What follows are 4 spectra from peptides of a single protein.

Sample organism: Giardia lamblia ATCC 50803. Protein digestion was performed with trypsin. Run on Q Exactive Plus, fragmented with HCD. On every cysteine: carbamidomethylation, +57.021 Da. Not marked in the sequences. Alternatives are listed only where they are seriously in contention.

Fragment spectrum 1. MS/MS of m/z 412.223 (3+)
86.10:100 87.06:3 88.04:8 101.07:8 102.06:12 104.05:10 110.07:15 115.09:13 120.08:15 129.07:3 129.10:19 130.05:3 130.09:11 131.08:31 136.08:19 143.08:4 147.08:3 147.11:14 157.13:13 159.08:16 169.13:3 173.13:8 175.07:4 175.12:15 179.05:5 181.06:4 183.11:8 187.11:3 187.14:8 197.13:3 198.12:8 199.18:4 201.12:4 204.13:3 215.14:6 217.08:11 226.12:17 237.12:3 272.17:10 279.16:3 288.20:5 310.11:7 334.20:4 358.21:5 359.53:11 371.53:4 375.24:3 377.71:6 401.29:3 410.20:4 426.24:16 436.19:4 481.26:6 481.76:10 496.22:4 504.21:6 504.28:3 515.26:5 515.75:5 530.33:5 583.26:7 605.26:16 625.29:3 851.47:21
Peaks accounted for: y1 +R at 175.12 | y2 +L at 288.20 | y3 +L at 401.29 | y4 +E at 530.33 | y5²⁺ +H at 334.20 | y6²⁺ +S at 377.71 | y7 +P at 851.47 | y7²⁺ at 426.24 | y9³⁺ +PQ at 359.53 | b2 +SA at 159.08 | y8-H2O²⁺ at 481.26 | y8-NH3²⁺ at 481.76 | a2 at 131.08 | internal PQ-CO at 198.12 | internal PQ at 226.12 | imm L/I at 86.10 | imm Q at 101.07 | imm E at 102.06 | imm H at 110.07
ID: SAPQPSHELLR (0.99)

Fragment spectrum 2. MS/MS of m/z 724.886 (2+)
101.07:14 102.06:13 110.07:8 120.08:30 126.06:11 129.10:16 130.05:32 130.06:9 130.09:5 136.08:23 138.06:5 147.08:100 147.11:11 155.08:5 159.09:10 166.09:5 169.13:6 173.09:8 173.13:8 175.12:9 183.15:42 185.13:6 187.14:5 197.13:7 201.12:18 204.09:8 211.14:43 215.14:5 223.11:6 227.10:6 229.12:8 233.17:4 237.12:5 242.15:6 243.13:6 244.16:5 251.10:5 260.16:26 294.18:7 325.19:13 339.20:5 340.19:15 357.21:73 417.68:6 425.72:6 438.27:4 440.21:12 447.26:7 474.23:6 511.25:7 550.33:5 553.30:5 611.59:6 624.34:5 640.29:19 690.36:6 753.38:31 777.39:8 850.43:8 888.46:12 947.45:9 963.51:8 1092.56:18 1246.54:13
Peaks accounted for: y1 +Q at 147.08 | y2 +L at 260.16 | y3 +P at 357.21 | b2 +LP at 211.14 | b4 +VQ at 438.27 | b5 +D at 553.30 | b6 +A at 624.34 | b7 +E at 753.38 | b8 +P at 850.43 | b9 +I at 963.51 | b10 +E at 1092.56 | y1-NH3 at 130.05 | y2-H2O at 242.15 | y2-NH3 at 243.13 | y3-H2O at 339.20 | y3-NH3 at 340.19 | a2 at 183.15 | internal PV-CO at 169.13 | internal PV at 197.13 | internal EP at 227.10 | internal PVQ at 325.19 | internal PVQD at 440.21 | internal PVQDA at 511.25 | internal PVQDAE at 640.29 | imm Q at 101.07 | imm E at 102.06
ID: LPVQDAEPIEPLQ (0.99)

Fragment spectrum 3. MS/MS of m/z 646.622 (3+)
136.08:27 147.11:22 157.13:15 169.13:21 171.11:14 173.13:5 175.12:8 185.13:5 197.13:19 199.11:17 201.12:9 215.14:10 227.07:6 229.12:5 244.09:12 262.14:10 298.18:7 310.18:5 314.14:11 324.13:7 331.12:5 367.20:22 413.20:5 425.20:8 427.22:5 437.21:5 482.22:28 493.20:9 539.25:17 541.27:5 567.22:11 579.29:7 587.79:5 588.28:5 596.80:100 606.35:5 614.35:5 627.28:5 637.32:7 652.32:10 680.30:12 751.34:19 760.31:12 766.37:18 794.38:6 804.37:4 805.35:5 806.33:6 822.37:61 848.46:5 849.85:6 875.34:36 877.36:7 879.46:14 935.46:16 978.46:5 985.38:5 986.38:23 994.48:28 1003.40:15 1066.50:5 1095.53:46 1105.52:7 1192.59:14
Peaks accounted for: y1 +K at 147.11 | y2 +Y at 310.18 | y3 +G at 367.20 | y4 +N(deam) at 482.22 | y6 +DY at 760.31 | y7 +D at 875.34 | y8 +Q at 1003.40 | b2 +DQ at 244.09 | b5 +GEH at 567.22 | b6 +I at 680.30 | b7 +A at 751.34 | b8 +A at 822.37 | b9 +I at 935.46 | y8-H2O at 985.38 | y8-NH3 at 986.38 | y8-H2O²⁺ at 493.20 | b2-NH3 at 227.07 | b8-NH3 at 805.35 | b15-NH3²⁺ at 806.33 | a8 at 794.38 | internal IA-CO at 157.13 | internal IA at 185.13 | internal GEH at 324.13 | internal GEHI at 437.21 | imm Y at 136.08
ID: DQGEHIAAIQDDYN(deam)GYK (0.99)

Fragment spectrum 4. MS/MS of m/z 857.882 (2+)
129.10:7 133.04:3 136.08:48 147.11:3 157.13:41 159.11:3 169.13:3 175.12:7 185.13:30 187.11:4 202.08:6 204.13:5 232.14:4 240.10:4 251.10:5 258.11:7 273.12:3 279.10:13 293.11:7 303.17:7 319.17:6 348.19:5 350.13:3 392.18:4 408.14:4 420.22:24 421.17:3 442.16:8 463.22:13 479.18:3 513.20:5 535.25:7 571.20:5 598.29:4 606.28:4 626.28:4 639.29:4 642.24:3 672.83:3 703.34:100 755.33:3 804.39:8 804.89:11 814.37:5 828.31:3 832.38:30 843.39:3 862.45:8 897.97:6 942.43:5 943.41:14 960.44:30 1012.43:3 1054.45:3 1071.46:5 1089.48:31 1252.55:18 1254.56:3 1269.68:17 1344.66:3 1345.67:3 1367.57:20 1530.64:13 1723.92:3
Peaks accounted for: y1 +R at 175.12 | y2 +G at 232.14 | y3 +S at 319.17 | y4 +T at 420.22 | y5 +D at 535.25 | y6 +A at 606.28 | y7 +P at 703.34 | y8 +E at 832.38 | y9 +Q at 960.44 | y10 +E at 1089.48 | y11 +Y at 1252.55 | y12 +D at 1367.57 | y13 +Y at 1530.64 | b2 +AI at 185.13 | b3 +Y at 348.19 | b4 +D at 463.22 | b5 +Y at 626.28 | b6 +E at 755.33 | b8 +QE at 1012.43 | y8-H2O at 814.37 | y9-H2O at 942.43 | y9-NH3 at 943.41 | y10-H2O at 1071.46 | a2 at 157.13 | a5 at 598.29 | internal EQ-H2O at 240.10 | internal YD-CO at 251.10 | internal EQ at 258.11 | internal YD at 279.10 | internal YE at 293.11 | internal IYD at 392.18 | internal DYE at 408.14 | internal YEQ at 421.17 | internal YDY at 442.16 | internal YDYE at 571.20 | imm Y at 136.08
ID: AIYDYEQEPADTSGR (0.99)

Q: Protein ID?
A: Flagellar exit site protein (GL50803_008855, A8BCE5, Giardia intestinalis).

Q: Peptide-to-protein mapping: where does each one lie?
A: AIYDYEQEPADTSGR (86-100), SAPQPSHELLR (460-470), DQGEHIAAIQDDYNGYK (638-654), LPVQDAEPIEPLQ (747-759).

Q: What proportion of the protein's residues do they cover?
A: That is 56 of 932 residues, so 6%.